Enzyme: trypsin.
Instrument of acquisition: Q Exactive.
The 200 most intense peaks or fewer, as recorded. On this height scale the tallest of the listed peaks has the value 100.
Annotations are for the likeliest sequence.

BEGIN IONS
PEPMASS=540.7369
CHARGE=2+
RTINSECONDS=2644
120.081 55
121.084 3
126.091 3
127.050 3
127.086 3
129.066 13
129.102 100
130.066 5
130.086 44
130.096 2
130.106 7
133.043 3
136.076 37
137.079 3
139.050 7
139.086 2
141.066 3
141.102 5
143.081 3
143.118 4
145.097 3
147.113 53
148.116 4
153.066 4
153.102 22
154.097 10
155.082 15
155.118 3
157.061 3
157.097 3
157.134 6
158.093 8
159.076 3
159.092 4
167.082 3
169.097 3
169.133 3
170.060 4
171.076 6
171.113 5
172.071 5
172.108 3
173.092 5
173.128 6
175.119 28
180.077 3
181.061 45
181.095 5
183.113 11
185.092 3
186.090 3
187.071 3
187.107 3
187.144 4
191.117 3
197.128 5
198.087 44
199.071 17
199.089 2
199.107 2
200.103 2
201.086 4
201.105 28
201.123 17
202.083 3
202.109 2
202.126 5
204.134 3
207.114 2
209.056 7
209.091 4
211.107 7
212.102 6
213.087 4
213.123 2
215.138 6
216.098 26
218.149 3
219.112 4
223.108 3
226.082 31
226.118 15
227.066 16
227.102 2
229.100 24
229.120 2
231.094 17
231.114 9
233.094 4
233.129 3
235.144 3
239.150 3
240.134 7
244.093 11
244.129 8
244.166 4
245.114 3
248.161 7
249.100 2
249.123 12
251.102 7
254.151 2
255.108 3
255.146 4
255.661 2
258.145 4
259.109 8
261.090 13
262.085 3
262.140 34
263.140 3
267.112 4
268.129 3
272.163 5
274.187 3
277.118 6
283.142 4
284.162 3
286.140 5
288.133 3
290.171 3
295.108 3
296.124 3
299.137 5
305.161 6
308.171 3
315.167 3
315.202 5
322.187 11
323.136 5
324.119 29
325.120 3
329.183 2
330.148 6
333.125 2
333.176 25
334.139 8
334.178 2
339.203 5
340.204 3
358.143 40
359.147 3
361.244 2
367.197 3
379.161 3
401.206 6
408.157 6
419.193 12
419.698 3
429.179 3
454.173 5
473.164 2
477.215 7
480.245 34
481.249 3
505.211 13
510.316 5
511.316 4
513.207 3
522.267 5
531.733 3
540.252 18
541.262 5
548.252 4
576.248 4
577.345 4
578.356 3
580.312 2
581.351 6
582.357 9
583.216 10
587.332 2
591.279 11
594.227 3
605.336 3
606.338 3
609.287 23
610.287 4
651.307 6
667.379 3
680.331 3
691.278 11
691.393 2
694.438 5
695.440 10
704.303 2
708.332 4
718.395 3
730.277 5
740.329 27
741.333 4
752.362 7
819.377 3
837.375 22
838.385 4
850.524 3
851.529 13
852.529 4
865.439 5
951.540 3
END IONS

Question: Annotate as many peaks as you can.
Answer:
147.113 y1 +K
262.140 y2 +D
333.176 y3 +A
480.245 y4 +F
609.287 y5 +E
740.329 y6 +M
837.375 y7 +P
419.193 y7 2+
244.093 b2 +QD
129.102 y1-H2O
130.086 y1-NH3
244.129 y2-H2O
245.114 y2-NH3
315.167 y3-H2O
591.279 y5-H2O
819.377 y7-H2O
226.082 b2-H2O
227.066 b2-NH3
323.136 b3-H2O
324.119 b3-NH3
454.173 b4-H2O
583.216 b5-H2O
216.098 a2
531.733 p-H2O 2+
334.139 internal-FAD
358.143 internal-PME
408.157 internal-MEF
505.211 internal-PMEF
576.248 internal-PMEFA
691.278 internal-PMEFAD
120.081 imm(F)
121.084 imm(F) isotope
148.116 y1 isotope
263.140 y2 isotope
325.120 b3-NH3 isotope
334.178 y3 isotope
359.147 internal-PME isotope
419.698 y7 2+ isotope
481.249 y4 isotope
610.287 y5 isotope
741.333 y6 isotope
838.385 y7 isotope

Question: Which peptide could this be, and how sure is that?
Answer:
* QDPMEFADK (confidence 99%)
Likely interfering peptide: EVGVIAHVVR, 2+, precursor 539.82. Ions: y1 175.119, b2 229.120, y2 274.187, b3 286.140, y4 510.316, y5 581.351, y6 694.438, y8 850.524